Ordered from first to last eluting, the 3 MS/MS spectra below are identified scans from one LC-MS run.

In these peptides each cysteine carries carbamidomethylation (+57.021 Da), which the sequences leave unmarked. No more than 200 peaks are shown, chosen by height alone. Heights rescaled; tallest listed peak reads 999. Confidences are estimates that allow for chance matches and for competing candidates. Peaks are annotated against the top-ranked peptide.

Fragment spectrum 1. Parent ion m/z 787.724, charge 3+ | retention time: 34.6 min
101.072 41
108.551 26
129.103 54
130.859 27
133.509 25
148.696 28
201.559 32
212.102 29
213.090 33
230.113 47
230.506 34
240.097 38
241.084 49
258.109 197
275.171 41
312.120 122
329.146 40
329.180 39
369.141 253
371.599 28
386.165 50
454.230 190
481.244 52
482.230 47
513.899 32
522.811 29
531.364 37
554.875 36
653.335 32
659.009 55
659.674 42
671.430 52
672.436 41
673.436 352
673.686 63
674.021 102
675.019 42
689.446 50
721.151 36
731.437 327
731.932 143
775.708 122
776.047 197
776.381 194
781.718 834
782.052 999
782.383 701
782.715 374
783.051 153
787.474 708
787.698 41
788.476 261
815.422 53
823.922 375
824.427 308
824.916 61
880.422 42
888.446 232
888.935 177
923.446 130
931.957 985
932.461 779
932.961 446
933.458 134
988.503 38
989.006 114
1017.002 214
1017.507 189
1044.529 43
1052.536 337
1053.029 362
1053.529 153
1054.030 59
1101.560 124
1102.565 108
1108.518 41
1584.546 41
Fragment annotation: 101.072 = a1 | 129.103 = y1-H2O | 230.113 = a2 | 240.097 = b2-H2O | 241.084 = b2-NH3 | 258.109 = b2 | 275.171 = y2 | 312.120 = b3-NH3 | 329.146 = b3 | 329.180 = internal-AGIS | 369.141 = b4-NH3 | 386.165 = b4 | 481.244 = b5-H2O | 482.230 = b5-NH3 | 531.364 = y4 | 781.718 = p-H2O 3+ | 782.052 = p-H2O 3+ isotope | 782.383 = p-H2O 3+ 2nd isotope | 782.715 = p-H2O 3+ 3rd isotope | 815.422 = y15-NH3 2+ | 823.922 = y15 2+ | 824.427 = y15 2+ isotope | 888.446 = y16 2+ | 923.446 = y17-NH3 2+ | 931.957 = y17 2+ | 932.461 = y17 2+ isotope | 932.961 = y17 2+ 2nd isotope | 933.458 = y17 2+ 3rd isotope | 988.503 = y18 2+ | 1017.002 = y19 2+ | 1017.507 = y19 2+ isotope | 1052.536 = y20 2+ | 1053.029 = y20 2+ isotope | 1053.529 = y20 2+ 2nd isotope | 1054.030 = y20 2+ 3rd isotope
First choice: QEAGISEGQGTAGEEEEKKKQK
Chance of being right: 90%

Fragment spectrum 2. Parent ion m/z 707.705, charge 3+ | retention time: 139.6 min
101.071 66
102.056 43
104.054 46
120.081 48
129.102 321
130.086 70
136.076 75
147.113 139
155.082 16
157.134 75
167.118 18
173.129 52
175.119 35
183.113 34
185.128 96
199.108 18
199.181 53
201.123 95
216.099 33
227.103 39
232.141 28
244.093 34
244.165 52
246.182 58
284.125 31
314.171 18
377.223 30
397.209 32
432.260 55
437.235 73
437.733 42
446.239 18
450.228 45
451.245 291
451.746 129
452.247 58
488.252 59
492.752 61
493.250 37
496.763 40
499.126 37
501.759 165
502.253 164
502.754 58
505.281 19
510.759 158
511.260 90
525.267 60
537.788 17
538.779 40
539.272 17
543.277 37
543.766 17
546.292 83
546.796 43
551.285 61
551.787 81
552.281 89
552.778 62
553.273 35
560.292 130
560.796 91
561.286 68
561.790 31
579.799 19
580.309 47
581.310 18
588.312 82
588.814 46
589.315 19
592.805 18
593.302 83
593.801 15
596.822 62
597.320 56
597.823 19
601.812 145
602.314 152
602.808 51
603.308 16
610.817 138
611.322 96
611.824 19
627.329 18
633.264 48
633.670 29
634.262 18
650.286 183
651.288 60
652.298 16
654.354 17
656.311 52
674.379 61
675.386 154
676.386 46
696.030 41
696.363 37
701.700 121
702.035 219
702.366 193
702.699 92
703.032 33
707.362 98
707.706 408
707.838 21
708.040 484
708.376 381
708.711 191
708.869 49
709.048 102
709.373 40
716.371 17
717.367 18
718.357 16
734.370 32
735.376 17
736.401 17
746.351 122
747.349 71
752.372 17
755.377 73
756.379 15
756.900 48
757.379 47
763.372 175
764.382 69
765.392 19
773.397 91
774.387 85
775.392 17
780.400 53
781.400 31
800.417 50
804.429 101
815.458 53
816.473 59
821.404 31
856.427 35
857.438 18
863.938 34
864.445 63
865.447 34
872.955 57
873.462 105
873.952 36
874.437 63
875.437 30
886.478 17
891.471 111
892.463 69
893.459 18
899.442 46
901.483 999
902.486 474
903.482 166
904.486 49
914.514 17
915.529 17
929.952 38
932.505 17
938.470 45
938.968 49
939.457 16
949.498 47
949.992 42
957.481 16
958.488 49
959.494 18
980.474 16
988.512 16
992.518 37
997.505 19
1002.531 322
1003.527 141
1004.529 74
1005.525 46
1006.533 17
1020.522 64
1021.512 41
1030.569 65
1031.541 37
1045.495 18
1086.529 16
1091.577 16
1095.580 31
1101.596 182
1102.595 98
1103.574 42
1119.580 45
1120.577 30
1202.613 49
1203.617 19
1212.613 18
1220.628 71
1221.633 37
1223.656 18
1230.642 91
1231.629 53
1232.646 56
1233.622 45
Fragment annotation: 101.071 = a1 | 102.056 = immonium E | 104.054 = immonium M | 129.102 = y1-H2O | 130.086 = y1-NH3 | 136.076 = immonium Y | 147.113 = y1 | 173.129 = internal-VT-CO | 183.113 = internal-VT-H2O | 199.108 = internal-TP | 201.123 = internal-VT | 216.099 = b2 | 227.103 = internal-PE | 246.182 = y2 | 284.125 = internal-PEG | 377.223 = y3 | 397.209 = internal-PEGL | 437.235 = b7-H2O 2+ | 437.733 = b7-H2O 2+ isotope | 446.239 = b7 2+ | 451.245 = y8 2+ | 451.746 = y8 2+ isotope | 452.247 = y8 2+ 2nd isotope | 488.252 = y4-NH3 | 505.281 = y4 | 510.759 = b8 2+ | 511.260 = b8 2+ isotope | 525.267 = internal-PEGLQ | 551.285 = b9-H2O 2+ | 551.787 = b9-H2O 2+ isotope | 560.292 = b9 2+ | 560.796 = b9 2+ isotope | 601.812 = b10-H2O 2+ | 602.314 = b10-H2O 2+ isotope | 610.817 = b10 2+ | 611.322 = b10 2+ isotope | 611.824 = b10 2+ 2nd isotope | 633.264 = b5-NH3 | 634.262 = b5-NH3 isotope | 650.286 = b5 | 651.288 = b5 isotope | 656.311 = internal-PEGLQM | 675.386 = y6 | 676.386 = y6 isotope | 701.700 = p-H2O 3+ | 702.035 = p-NH3 3+ | 702.366 = p-NH3 3+ isotope | 702.699 = p-NH3 3+ 2nd isotope | 703.032 = p-NH3 3+ 3rd isotope | 707.706 = p 3+ | 708.040 = p 3+ isotope | 708.376 = p 3+ 2nd isotope | 708.711 = p 3+ 3rd isotope | 735.376 = a6 | 746.351 = b6-NH3 | 747.349 = b6-NH3 isotope | 752.372 = b13 2+ | 763.372 = b6 | 764.382 = b6 isotope | 765.392 = b6 2nd isotope | 804.429 = y7 | 863.938 = b15-H2O 2+ | 864.445 = b15-H2O 2+ isotope | 872.955 = b15 2+ | 873.462 = b7-H2O | 874.437 = b7-NH3 | 875.437 = b7-NH3 isotope | 891.471 = b7 | 901.483 = y8 | 902.486 = y8 isotope | 903.482 = y8 2nd isotope | 904.486 = y8 3rd isotope | 929.952 = b16-NH3 2+ | 938.470 = b16 2+ | 938.968 = b16 2+ isotope | 988.512 = y17-NH3 2+ | 1002.531 = y9 | 1003.527 = y9 isotope | 1004.529 = y9 2nd isotope | 1005.525 = y9 3rd isotope | 1101.596 = y10 | 1102.595 = y10 isotope | 1119.580 = b9 | 1120.577 = b9 isotope | 1202.613 = b10-H2O | 1203.617 = b10-H2O isotope | 1220.628 = b10 | 1221.633 = b10 isotope | 1230.642 = y11
First choice: QSYRDLKEVTPEGLQMVK
Chance of being right: 99%

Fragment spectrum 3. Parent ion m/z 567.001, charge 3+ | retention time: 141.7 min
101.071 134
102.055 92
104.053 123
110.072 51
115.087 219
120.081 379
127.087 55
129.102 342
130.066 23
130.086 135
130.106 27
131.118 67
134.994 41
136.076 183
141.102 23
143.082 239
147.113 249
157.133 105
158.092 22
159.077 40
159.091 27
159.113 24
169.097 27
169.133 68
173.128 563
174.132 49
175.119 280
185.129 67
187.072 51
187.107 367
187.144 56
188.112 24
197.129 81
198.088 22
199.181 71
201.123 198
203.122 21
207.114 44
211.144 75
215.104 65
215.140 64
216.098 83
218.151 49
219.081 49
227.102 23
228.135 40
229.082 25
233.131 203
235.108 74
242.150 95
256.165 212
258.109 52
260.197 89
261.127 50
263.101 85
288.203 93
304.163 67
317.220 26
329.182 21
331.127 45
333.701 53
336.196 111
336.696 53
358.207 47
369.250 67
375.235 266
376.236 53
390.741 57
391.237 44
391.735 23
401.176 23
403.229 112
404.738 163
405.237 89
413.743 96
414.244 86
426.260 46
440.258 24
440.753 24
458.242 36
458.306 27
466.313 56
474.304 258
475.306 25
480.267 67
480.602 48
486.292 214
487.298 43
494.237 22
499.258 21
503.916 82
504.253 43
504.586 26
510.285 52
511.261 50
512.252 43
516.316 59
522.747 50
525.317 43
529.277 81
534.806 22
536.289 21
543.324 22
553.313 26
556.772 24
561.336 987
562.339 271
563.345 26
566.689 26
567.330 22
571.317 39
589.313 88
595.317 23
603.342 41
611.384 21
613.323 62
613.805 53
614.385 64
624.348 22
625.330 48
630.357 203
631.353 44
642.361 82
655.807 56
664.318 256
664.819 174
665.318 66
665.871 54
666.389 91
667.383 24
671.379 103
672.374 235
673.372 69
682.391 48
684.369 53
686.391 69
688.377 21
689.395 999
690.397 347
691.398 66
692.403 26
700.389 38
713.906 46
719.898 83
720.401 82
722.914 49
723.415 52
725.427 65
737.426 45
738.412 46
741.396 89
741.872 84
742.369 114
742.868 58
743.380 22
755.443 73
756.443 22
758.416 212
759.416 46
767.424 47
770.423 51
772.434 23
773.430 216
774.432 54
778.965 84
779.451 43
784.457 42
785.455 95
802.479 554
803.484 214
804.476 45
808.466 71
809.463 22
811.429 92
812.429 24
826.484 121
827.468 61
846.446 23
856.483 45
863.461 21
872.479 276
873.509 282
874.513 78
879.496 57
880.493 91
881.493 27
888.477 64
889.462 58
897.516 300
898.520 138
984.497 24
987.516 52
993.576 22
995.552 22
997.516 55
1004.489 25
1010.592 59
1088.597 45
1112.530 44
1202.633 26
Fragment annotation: 101.071 = immonium Q | 115.087 = a2 | 143.082 = b2 | 157.133 = internal-AL-CO | 158.092 = y1-NH3 | 159.113 = internal-SV-CO | 169.097 = internal-SV-H2O | 173.128 = internal-SL-CO | 174.132 = internal-SL-CO isotope | 175.119 = y1 | 185.129 = internal-AL | 187.107 = internal-SV | 188.112 = internal-SV isotope | 198.088 = internal-NT-H2O | 201.123 = internal-SL | 216.098 = internal-NT | 242.150 = internal-LQ | 256.165 = b3 | 288.203 = y2 | 329.182 = internal-LQS | 336.196 = y6-H2O 2+ | 336.696 = y6-H2O 2+ isotope | 358.207 = y3-NH3 | 369.250 = b4 | 375.235 = y3 | 376.236 = y3 isotope | 401.176 = internal-NNTA | 404.738 = b8-H2O 2+ | 405.237 = b8-H2O 2+ isotope | 413.743 = b8 2+ | 414.244 = b8 2+ isotope | 440.258 = b9-H2O 2+ | 440.753 = b9-NH3 2+ | 474.304 = y4 | 475.306 = y4 isotope | 536.289 = y10-NH3 2+ | 543.324 = y5-H2O | 561.336 = y5 | 562.339 = y5 isotope | 563.345 = y5 2nd isotope | 611.384 = b6 | 665.871 = y12 2+ | 671.379 = y6-H2O | 672.374 = y6-NH3 | 673.372 = y6-NH3 isotope | 689.395 = y6 | 690.397 = y6 isotope | 691.398 = y6 2nd isotope | 692.403 = y6 3rd isotope | 713.906 = y13-NH3 2+ | 725.427 = b7 | 778.965 = y14 2+ | 785.455 = y7-NH3 | 802.479 = y7 | 803.484 = y7 isotope | 808.466 = b8-H2O | 809.463 = b8-H2O isotope | 826.484 = b8 | 856.483 = y8-NH3 | 873.509 = y8 | 874.513 = y8 isotope | 880.493 = b9-NH3 | 881.493 = b9-NH3 isotope | 897.516 = b9 | 898.520 = b9 isotope | 993.576 = b10-NH3 | 1010.592 = b10 | 1088.597 = y10
First choice: AALLKNNTALQSVSLR
Chance of being right: 99%

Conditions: The biological source of the sample is Homo sapiens. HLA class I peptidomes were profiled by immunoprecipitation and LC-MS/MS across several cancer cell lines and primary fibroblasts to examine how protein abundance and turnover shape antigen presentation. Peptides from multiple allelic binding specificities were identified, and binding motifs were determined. Experimental condition: strain: HCC1143; material: cells; extract: HLA class I bound peptides (immunoprecipitation); method: Q Exactive. Fragmentation type: HCD.